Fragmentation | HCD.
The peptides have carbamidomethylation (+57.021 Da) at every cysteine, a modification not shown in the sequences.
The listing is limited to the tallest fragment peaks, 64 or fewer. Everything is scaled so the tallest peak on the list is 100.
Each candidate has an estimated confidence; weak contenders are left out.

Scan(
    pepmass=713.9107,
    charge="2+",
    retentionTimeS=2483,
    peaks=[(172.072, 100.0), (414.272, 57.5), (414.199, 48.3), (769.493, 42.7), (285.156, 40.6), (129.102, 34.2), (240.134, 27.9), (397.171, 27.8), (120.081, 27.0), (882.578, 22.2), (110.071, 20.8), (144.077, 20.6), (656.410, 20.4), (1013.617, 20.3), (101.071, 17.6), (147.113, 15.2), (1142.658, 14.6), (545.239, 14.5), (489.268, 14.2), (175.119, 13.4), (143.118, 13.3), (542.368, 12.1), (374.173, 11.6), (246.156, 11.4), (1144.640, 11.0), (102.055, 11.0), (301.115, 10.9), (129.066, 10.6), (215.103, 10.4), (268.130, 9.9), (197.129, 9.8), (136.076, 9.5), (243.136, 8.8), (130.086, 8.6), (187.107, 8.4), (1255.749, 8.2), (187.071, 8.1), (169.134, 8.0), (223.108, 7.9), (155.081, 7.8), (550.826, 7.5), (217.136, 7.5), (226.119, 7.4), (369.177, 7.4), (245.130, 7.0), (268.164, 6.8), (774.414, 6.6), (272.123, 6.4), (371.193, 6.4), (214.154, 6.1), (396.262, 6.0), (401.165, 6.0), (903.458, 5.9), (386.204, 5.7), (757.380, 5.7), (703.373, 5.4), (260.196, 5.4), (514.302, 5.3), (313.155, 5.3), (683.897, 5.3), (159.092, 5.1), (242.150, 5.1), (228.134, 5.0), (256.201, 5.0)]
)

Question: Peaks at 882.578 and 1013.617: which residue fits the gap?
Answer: Here the gap is 131.039, a match for methionine (M) with its residue mass of 131.040.

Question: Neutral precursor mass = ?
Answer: 1425.807 Da, which is the difference m/z − 1.00728 multiplied by 2.

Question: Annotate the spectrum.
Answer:
- Q immonium, 101.07
- E immonium, 102.06
- y1-H2O, 129.10
- y1-NH3, 130.09
- a1, 144.08
- y1, 147.11
- internal PG, 155.08
- b1, 172.07
- internal MI-CO, 217.14
- internal LN, 228.13
- internal LE, 243.14
- internal MI, 245.13
- y2, 260.20
- b2-NH3, 268.13
- internal PGL, 268.16
- b2, 285.16
- internal LEM, 374.17
- a3, 386.20
- y4-H2O, 396.26
- b3-NH3, 397.17
- b3, 414.20
- y4, 414.27
- y5, 542.37
- b4, 545.24
- y6, 656.41
- y7, 769.49
- y8, 882.58
- y9, 1013.62
- y10, 1142.66
- y11, 1255.75

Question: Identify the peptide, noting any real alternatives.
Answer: (carb)-QLEMILNKPGLK
Posterior probability: 0.99
Alternatives: none

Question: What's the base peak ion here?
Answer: Ion: b1. m/z: 172.072. Corresponds to the first residue (Q), charge 1+.